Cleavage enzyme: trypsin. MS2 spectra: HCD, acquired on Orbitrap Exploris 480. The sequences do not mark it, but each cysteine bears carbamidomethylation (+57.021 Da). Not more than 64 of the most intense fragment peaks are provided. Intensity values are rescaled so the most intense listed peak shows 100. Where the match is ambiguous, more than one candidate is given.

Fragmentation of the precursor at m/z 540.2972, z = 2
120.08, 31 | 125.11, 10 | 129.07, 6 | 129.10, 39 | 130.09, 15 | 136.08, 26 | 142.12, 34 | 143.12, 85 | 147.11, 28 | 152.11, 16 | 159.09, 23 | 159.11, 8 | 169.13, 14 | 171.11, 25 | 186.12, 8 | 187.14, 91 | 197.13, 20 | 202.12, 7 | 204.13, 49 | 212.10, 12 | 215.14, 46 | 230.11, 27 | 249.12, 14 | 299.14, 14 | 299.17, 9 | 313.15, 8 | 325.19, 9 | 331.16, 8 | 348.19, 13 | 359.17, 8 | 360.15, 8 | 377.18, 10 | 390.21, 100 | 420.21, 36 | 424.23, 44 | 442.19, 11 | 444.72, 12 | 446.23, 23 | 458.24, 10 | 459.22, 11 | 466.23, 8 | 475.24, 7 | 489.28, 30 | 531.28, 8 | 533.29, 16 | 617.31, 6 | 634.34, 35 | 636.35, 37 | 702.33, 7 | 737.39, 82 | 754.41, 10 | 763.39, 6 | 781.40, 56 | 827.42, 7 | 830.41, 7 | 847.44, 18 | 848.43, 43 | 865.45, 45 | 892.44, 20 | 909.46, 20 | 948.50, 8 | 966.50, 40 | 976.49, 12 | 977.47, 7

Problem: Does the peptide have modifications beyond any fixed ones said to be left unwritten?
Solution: Nope.

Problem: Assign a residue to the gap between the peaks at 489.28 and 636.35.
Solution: That is a gap of 147.07, so it matches phenylalanine (F) (residue mass 147.07).

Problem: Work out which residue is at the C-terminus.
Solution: Lysine, K.

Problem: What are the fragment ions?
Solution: 147.11 is y1 +K; 204.13 is y2 +G; 390.21 is y3 +W; 489.28 is y4 +V; 636.35 is y5 +F; 737.39 is y6 +T; 865.45 is y7 +Q; 966.50 is y8 +T; 215.14 is b2 +LT; 129.10 is y1-18; 130.09 is y1-17; 186.12 is y2-18; 847.44 is y7-18; 848.43 is y7-17; 424.23 is y7-18^2; 475.24 is y8-17^2; 197.13 is b2-18; 325.19 is b3-18; 187.14 is a2; 202.12 is internal TQ-28; 212.10 is internal TQ-18; 230.11 is internal TQ; 249.12 is internal TF; 313.15 is internal TQT-18; 331.16 is internal TQT; 348.19 is internal TFV; 359.17 is internal QTF-18; 377.18 is internal QTF; 120.08 is imm F; 159.09 is imm W

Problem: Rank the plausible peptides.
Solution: LTQTFVWGK
Probability correct: 99%

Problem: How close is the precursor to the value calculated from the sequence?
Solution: Theoretical m/z = 540.2978, thus error = -1.2 ppm.

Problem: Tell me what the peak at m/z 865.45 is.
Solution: m/z 865.45, ion y7, the last 7 residues (QTFVWGK), charge 1+.